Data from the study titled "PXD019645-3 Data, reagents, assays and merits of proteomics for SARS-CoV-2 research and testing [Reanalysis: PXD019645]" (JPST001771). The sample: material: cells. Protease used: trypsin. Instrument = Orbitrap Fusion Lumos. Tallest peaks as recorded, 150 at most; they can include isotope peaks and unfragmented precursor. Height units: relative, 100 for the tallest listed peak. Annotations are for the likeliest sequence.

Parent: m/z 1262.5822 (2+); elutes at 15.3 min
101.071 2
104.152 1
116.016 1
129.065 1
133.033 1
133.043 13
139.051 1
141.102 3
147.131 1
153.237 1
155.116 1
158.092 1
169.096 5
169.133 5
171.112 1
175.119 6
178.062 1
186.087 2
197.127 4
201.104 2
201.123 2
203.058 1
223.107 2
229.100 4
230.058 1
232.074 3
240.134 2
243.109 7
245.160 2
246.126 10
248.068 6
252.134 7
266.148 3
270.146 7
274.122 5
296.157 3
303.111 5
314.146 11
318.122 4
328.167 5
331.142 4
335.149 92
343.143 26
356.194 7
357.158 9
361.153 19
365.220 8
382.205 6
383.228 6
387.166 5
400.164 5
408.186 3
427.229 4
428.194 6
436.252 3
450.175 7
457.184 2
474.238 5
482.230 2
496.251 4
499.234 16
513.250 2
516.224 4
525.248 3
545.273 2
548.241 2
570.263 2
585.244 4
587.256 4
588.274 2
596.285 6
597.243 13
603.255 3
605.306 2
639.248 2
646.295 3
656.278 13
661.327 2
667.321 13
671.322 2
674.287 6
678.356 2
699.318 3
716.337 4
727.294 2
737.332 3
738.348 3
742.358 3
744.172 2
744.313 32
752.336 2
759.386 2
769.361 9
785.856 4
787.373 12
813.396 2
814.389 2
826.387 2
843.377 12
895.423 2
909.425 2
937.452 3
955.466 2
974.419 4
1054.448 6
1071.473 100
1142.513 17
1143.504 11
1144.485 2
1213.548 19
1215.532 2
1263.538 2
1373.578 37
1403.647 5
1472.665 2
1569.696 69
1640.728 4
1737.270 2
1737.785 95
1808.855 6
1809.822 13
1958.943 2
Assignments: 175.119 [y(1) +R] | 335.149 [y(2) +C(+57.02)] | 450.175 [y(3) +D] | 597.243 [y(4) +F] | 744.313 [y(5) +F] | 843.377 [y(6) +V] | 974.419 [y(7) +M] | 1071.473 [y(8) +P] | 1142.513 [y(9) +A] | 1213.548 [y(10) +A] | 1373.578 [y(11) +C(+57.02)] | 1569.696 [y(13) +PV] | 1640.728 [y(14) +A] | 1737.785 [y(15) +P] | 201.123 [b(2) +LS] | 361.153 [b(3) +C(+57.02)] | 474.238 [b(4) +I] | 588.274 [b(6) +GG] | 716.337 [b(7) +Q] | 787.373 [b(8) +A] | 955.466 [b(10) +PA] | 158.092 [y(1)-NH3] | 318.122 [y(2)-NH3] | 1054.448 [y(8)-NH3] | 343.143 [b(3)-H2O] | 513.250 [b(5)-H2O] | 699.318 [b(7)-NH3] | 769.361 [b(8)-H2O] | 937.452 [b(10)-H2O] | 141.102 [int(AP-CO)] | 169.096 [int(AP)] | 169.133 [int(PV-CO)] | 171.112 [int(IG)] | 186.087 [int(GQ)] | 197.127 [int(PV)] | 201.104 [int(PM-CO)] | 229.100 [int(PM)] | 230.058 [int(SC(+57.02)-H2O)] | 232.074 [int(C(+57.02)A)] | 240.134 [int(APA)] | 243.109 [int(GGQ)] | 246.126 [int(C(+57.02)I-CO)] | 248.068 [int(SC(+57.02))] | 266.148 [int(PAP)] | 274.122 [int(C(+57.02)I)] | 303.111 [int(C(+57.02)AA)] | 314.146 [int(GGQA)] | 328.167 [int(PMV)] | 331.142 [int(C(+57.02)IG)] | 356.194 [int(IGGQ)] | 357.158 [int(PVC(+57.02))] | 365.220 [int(PAPV)] | 400.164 [int(C(+57.02)AAP)] | 428.194 [int(APVC(+57.02))] | 499.234 [int(PVC(+57.02)AA)] | 525.248 [int(MVFF)] | 596.285 [int(PAPVC(+57.02)A)] | 737.332 [int(PMVFFD)] | 101.071 [immonium Q] | 133.043 [immonium C(cam)]
Likeliest peptide: LSC(+57.02)IGGQAPAPVC(+57.02)AAPMVFFDC(+57.02)R (99%)
Molecular formula: C109H170N30O31S4
Cleavages seen: 19 of 22
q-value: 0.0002
Observed mass: 2523.150 Da
Order not shown by the fragments: L1-S2, P11-V12